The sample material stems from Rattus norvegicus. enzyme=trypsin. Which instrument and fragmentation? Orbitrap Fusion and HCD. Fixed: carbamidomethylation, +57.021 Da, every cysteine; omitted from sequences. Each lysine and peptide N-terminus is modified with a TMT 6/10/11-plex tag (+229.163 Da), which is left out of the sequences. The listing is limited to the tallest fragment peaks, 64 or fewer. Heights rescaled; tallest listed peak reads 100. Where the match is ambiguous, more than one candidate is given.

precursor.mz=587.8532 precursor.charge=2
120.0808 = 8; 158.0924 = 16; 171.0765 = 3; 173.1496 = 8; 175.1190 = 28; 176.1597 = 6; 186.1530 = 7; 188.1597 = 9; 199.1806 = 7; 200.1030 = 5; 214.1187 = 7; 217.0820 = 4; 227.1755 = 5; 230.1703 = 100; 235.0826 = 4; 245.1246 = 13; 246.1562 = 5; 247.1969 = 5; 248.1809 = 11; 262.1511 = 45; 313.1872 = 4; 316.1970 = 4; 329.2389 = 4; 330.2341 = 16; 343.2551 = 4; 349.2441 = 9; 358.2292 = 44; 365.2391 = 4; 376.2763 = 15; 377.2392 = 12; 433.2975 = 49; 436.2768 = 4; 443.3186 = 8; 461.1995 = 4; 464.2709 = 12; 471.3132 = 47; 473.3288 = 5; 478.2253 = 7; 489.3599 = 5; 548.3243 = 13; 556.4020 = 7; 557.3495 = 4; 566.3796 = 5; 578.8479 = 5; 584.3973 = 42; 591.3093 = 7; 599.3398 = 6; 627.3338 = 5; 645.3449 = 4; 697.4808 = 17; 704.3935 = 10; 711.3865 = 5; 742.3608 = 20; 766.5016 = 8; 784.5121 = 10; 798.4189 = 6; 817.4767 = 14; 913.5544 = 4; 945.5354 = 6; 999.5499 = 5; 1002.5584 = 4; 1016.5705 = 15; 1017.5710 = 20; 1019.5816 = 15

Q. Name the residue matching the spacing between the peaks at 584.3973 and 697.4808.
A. The step is 113.0835; leucine or isoleucine (L/I) has residue mass 113.0841 and matches it.

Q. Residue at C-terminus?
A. That is arginine (R).

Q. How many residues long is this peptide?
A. 8 residues.

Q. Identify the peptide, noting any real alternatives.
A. QLLLSESR (prob. 99%)

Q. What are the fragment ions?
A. y1 +R at 175.12, y2 +S at 262.15, y4 +SE at 478.23, y5 +L at 591.31, y6 +L at 704.39, y7 +L at 817.48, b1 +Q at 358.23, b2 +L at 471.31, b3 +L at 584.40, b4 +L at 697.48, b5 +S at 784.51, b6 +E at 913.55, y1-17 at 158.09, y2-17 at 245.12, y4-17 at 461.20, b5-18 at 766.50, a1 at 330.23, a2 at 443.32, a3 at 556.40, prec-18^2+ at 578.85, internal LL-28 at 199.18, internal SE at 217.08, internal LL at 227.18, whole tag at 230.17

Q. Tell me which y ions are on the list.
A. y1, y2, y4, y5, y6 and y7.

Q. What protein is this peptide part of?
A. Peptide-N(4)-(N-acetyl-beta-glucosaminyl)asparagine amidase (Ngly1, Q5XI55), residues 419 to 426.

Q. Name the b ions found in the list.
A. b1, b2, b3, b4, b5 and b6.

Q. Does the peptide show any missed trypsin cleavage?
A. No missed cleavages.